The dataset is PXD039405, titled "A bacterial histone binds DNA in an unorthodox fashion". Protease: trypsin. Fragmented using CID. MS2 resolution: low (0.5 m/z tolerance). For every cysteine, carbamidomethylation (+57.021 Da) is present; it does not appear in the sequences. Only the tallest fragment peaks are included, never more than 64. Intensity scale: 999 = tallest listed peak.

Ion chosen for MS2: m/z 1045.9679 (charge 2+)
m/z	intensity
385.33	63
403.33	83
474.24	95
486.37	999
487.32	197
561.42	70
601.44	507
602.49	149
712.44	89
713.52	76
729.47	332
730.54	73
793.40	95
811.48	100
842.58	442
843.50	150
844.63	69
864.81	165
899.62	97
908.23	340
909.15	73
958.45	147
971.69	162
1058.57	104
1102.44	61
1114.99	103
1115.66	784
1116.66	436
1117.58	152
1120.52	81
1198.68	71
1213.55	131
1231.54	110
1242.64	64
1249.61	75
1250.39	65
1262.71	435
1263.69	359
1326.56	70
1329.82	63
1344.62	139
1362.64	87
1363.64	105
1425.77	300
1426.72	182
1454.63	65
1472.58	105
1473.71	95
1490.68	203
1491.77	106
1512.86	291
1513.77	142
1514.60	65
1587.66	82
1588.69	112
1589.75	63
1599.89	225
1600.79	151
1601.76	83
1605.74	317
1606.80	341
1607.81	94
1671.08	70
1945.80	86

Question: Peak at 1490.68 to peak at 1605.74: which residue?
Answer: Gap of 115.06 observed, consistent with residue mass 115.03 for aspartate (D).

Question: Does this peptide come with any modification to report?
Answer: Yes, list oxidation on M9.

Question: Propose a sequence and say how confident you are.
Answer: EFSGASSYM(+15.99)GSELQDPEIK
How sure: 0.99

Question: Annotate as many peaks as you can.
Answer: 486.37 [y4], 1115.66 [y10], 601.44 [y5], 842.58 [y7], 1116.66 [y10 isotope], 1262.71 [y11], 1263.69 [y11 isotope], 1606.80 [b15 isotope], 908.23 [y17++], 729.47 [y6], 1605.74 [b15], 1425.77 [y12], 1512.86 [y13], 1599.89 [y14], 1490.68 [b14], 487.32 [y4 isotope], 1426.72 [y12 isotope], 864.81 [y16++], 971.69 [y8], 1600.79 [y14 isotope], 843.50 [y7 isotope], 602.49 [y5 isotope], 958.45 [b9-H2O], 1513.77 [y13 isotope], 1344.62 [b13-H2O], 1588.69 [b15-NH3], 1231.54 [b12-H2O], 1491.77 [b14 isotope], 1058.57 [y9], 811.48 [b8-H2O], 474.24 [b5-H2O], 712.44 [y6-NH3], 1362.64 [b13], 403.33 [b4-H2O], 1587.66 [b15-H2O], 1120.52 [b11], 1249.61 [b12], 730.54 [y6 isotope], 561.42 [b6-H2O], 1589.75 [b15-NH3 isotope], 1102.44 [b11-H2O]